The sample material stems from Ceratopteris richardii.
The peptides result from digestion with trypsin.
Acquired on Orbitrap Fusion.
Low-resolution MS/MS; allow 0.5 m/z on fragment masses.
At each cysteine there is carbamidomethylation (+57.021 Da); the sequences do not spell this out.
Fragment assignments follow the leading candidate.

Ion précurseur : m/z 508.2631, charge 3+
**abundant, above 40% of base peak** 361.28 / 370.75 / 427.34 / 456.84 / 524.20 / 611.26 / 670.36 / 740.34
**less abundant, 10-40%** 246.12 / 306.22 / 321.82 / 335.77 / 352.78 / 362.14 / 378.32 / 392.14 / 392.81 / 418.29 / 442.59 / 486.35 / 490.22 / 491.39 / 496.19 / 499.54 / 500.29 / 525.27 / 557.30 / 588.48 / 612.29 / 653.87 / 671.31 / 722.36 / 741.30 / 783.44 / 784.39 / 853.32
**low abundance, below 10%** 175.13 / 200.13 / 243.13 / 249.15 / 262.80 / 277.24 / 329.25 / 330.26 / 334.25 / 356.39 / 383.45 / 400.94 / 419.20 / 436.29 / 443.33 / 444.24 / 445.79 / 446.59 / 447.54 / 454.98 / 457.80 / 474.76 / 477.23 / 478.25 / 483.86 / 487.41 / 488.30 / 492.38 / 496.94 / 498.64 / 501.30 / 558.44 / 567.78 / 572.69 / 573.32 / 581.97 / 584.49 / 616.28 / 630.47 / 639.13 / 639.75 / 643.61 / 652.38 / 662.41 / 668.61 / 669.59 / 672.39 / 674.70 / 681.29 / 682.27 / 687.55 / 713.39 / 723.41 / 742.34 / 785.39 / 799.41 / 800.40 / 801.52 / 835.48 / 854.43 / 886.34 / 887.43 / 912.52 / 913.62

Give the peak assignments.
y1 +R at 175.13, y2 +A at 246.12, y3 +D at 361.28, y4 +Y at 524.20, y5 +S at 611.26, y5^2 at 306.22, y6 +E at 740.34, y6^2 at 370.75, y7 +I at 853.32, y7^2 at 427.34, y11^2 at 662.41, b2 +AK at 200.13, b3 +E at 329.25, b5 +DL at 557.30, b6 +I at 670.36, b6^2 at 335.77, b7 +I at 783.44, b7^2 at 392.14, b8 +E at 912.52, b8^2 at 456.84, b9^2 +S at 500.29, b10^2 +Y at 581.97, b11^2 +D at 639.75, b6-H2O at 652.38, b9-H2O^2 at 491.39, b11-H2O^2 at 630.47, y3 M+1 at 362.14, y4 M+1 at 525.27, y5 M+1 at 612.29, b6 M+1 at 671.31, y6 M+1 at 741.30, b7 M+1 at 784.39, y7 M+1 at 854.43, b8 M+1 at 913.62

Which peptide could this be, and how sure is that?
AKEDLIIESYDAR, confident

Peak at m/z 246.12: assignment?
The identity of the m/z 246.12 peak is y2: the last 2 residues (AR), charge 1+.

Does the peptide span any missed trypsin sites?
The sequence shows 1: after K2.

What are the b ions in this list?
b2, b3, b5, b6, b7, b8, b9, b10 and b11.